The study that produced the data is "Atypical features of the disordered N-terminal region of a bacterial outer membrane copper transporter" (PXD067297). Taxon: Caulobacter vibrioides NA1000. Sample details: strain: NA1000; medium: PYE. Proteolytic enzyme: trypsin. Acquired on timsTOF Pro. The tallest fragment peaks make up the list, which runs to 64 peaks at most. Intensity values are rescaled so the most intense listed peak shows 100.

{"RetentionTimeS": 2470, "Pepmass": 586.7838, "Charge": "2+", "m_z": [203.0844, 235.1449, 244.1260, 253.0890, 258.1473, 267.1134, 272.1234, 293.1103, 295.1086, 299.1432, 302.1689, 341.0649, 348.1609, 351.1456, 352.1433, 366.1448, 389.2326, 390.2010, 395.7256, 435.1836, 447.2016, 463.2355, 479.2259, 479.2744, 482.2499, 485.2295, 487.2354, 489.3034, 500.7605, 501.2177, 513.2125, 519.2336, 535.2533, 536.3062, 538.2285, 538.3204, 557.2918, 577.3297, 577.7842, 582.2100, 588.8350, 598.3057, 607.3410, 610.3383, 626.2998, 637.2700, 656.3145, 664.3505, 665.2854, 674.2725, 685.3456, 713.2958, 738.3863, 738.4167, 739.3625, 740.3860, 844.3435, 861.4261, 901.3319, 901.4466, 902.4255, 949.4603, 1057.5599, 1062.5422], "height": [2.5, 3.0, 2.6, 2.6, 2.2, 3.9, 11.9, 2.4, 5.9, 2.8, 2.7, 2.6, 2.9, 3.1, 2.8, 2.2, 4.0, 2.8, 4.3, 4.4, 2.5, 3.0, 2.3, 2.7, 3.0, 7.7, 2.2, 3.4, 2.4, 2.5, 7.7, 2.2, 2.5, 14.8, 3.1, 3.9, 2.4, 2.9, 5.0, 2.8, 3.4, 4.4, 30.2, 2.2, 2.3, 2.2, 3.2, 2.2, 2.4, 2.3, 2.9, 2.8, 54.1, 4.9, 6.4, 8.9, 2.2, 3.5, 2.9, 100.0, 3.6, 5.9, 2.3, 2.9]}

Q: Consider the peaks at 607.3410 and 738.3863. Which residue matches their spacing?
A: That is a gap of 131.0453, so it matches methionine (M) (residue mass 131.0405).

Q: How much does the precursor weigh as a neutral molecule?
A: Multiplying (m/z − 1.00728) by 2 gives a neutral mass of 1171.553 Da.

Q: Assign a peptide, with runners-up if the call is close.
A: DGVYMAFIEK, probability 0.99

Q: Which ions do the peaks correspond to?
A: 389.23 = y3, 536.31 = y4, 607.34 = y5, 738.39 = y6, 901.45 = y7, 500.76 = y8++, 272.12 = b3, 435.18 = b4, 637.27 = b6, 258.15 = y2-H2O, 244.13 = a3, 577.78 = precursor-H2O++, 203.08 = internal MA, 267.11 = internal YM-CO, 295.11 = internal YM, 366.14 = internal YMA, 390.20 = internal FIE, 463.24 = internal MAFI, 513.21 = internal YMAF

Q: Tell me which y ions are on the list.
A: y3, y4, y5, y6, y7 and y8.